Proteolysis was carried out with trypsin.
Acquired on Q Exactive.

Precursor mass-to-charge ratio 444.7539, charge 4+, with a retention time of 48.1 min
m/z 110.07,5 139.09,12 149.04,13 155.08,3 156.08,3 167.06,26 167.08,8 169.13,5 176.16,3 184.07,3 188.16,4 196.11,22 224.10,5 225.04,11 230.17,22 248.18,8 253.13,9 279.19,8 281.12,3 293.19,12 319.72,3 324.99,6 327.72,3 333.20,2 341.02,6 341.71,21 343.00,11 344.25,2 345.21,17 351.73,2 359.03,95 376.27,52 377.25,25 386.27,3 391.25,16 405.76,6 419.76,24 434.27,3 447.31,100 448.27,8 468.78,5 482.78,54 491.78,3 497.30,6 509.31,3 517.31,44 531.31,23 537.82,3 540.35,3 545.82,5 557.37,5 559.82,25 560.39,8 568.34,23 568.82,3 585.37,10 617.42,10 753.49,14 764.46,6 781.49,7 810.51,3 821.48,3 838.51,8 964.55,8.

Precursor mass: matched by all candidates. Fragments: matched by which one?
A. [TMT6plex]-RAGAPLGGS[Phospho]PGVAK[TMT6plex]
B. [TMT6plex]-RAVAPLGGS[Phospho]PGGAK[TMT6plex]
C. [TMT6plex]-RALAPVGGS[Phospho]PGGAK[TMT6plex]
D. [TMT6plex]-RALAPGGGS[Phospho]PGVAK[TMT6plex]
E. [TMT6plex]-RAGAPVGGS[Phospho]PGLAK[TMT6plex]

Select E ([TMT6plex]-RAGAPVGGS[Phospho]PGLAK[TMT6plex]). In terms of matched b and y ions, the counts are 6 for A, 3 for B, 3 for C, 3 for D and 13 for E.

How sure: 99%
Interpreted peaks:
* 155.08 = int. PG
* 230.17 = whole tag
* 293.19 = b4++
* 333.20 = b5-NH3++
* 341.71 = b5++
* 376.27 = y1
* 386.27 = b1
* 391.25 = b6++
* 419.76 = b7++
* 447.31 = y2
* 448.27 = b8++
* 482.78 = b9-H3PO4++
* 497.30 = b3-NH3
* 531.31 = b10-H3PO4++
* 557.37 = a4
* 559.82 = b11-H3PO4++
* 560.39 = y3
* 568.34 = b4-NH3
* 585.37 = b4
* 617.42 = y4
* 753.49 = a6
* 764.46 = b6-NH3
* 781.49 = b6
* 810.51 = a7
* 821.48 = b7-NH3
* 838.51 = b7
* 964.55 = b9-H3PO4